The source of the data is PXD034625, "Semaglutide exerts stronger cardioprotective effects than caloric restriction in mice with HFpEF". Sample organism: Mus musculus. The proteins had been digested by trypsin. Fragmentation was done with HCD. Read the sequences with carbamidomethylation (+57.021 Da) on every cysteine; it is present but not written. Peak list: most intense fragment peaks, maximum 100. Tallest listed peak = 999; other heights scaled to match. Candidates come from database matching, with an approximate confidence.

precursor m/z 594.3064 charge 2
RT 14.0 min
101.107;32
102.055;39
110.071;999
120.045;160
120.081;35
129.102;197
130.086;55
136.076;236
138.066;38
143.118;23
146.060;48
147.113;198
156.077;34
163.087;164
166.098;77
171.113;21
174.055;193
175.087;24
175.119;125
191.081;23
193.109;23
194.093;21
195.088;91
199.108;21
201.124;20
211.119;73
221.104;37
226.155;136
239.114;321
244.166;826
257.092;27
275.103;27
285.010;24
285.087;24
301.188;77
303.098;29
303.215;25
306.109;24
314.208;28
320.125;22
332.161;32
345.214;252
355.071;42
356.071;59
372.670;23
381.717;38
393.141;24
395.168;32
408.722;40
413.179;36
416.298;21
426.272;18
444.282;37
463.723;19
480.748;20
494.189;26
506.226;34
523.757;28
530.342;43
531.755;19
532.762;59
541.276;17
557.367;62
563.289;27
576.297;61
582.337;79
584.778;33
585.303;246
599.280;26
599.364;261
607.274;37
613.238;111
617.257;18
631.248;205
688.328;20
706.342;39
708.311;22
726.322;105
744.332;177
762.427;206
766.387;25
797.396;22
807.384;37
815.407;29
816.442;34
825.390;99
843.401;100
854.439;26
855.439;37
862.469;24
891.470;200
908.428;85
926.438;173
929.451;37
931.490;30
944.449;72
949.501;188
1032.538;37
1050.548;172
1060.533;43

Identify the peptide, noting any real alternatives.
{"HTSSW(+31.99)LVTPK": 0.90}

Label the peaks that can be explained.
ion	m/z
H immonium	110.071
y2	244.166
b2	239.114
y3	345.214
precursor-H2O^2	585.303
b5	631.248
y1	147.113
y1-H2O	129.102
y8	949.501
b6	744.332
b8-H2O	926.438
y9	1050.548
y2-H2O	226.155
b5-H2O	613.238
b6-H2O	726.322
b7	843.401
b7-H2O	825.390
a2	211.119
b8	944.449
y5	557.367
y1-NH3	130.086
y9-H2O	1032.538
b2-H2O	221.104
y4	444.282
b4	413.179
internal SSW(+31.99)L	506.226
internal W(+31.99)L	332.161
b4-H2O	395.168
K immonium	101.107
y8-H2O	931.490
a7	815.407
internal LVT	314.208
internal TSSW(+31.99)	494.189
y7	862.469
internal SSW(+31.99)	393.141
internal SW(+31.99)	306.109
b6^2	372.670
internal TP-CO	171.113
internal TP	199.108
internal VT	201.124
b8-H2O^2	463.723
y4-H2O	426.272